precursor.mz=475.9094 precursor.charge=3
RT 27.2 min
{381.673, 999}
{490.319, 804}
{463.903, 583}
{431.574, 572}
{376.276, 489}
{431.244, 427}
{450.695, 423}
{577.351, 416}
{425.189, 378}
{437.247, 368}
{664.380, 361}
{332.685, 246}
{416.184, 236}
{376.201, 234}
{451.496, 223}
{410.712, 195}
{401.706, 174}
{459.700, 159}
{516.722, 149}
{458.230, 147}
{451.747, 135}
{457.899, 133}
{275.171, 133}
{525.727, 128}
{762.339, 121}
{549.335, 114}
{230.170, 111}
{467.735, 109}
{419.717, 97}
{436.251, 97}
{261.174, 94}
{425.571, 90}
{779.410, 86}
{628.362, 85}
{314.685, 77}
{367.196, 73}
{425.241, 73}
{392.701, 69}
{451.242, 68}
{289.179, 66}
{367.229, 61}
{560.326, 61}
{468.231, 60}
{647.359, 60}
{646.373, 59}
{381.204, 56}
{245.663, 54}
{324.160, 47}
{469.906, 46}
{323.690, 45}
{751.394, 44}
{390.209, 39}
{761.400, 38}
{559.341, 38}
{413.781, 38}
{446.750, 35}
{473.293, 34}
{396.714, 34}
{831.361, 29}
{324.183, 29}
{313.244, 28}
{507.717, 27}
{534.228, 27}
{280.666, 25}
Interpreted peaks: 376.28 is y1, 490.32 is y2, 245.66 is y2^2, 577.35 is y3, 289.18 is y3^2, 664.38 is y4, 779.41 is y5, 390.21 is y5^2, 446.75 is y6^2, 367.23 is b1, 534.23 is b2, 324.16 is b3^2, 762.34 is b4, 381.67 is b4^2, 425.19 is b5^2, 525.73 is b7^2, 473.29 is y2-NH3, 559.34 is y3-H2O, 560.33 is y3-NH3, 280.67 is y3-NH3^2, 646.37 is y4-H2O, 647.36 is y4-NH3, 323.69 is y4-H2O^2, 324.18 is y4-NH3^2, 761.40 is y5-H2O, 381.20 is y5-H2O^2, 436.25 is b2-H3PO4, 549.34 is b3-H3PO4, 275.17 is b3-H3PO4^2, 332.69 is b4-H3PO4^2, 751.39 is b5-H3PO4, 831.36 is b5-H2O, 376.20 is b5-H3PO4^2, 416.18 is b5-H2O^2, 419.72 is b6-H3PO4^2, 459.70 is b6-H2O^2, 516.72 is b7-H2O^2, 469.91 is precursor-H2O^3, 230.17 is tag ion
Best match: [TMT6plex]-HS[Phospho]LDSSNK[TMT6plex]
Reliability: 0.99
Error: -0.2 ppm; Explained intensity: 59%; Cleavages seen: 7 of 7; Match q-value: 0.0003; Protein's organism: Plasmodium falciparum; Observed mass: 1424.706 Da; Residues whose order the peaks leave open: none

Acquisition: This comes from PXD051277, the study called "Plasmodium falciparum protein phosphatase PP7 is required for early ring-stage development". The sample under study is from Plasmodium falciparum 3D7. Conditions of this sample: strain: 3D7 DiCre PP7-HA:loxP; material: schizonts (saponin-lysed parasite pellet); medium: RPMI 1640 with Albumax II in human erythrocytes; extract: SMOAC phosphopeptide enrichment, basic reversed-phase fractionation; tmt channels: vehicle (DMSO) vs rapamycin-induced PP7 disruption, 5 each; fraction: fraction 4. The digesting enzyme was trypsin. MS/MS on Orbitrap Eclipse, fragmentation by CID.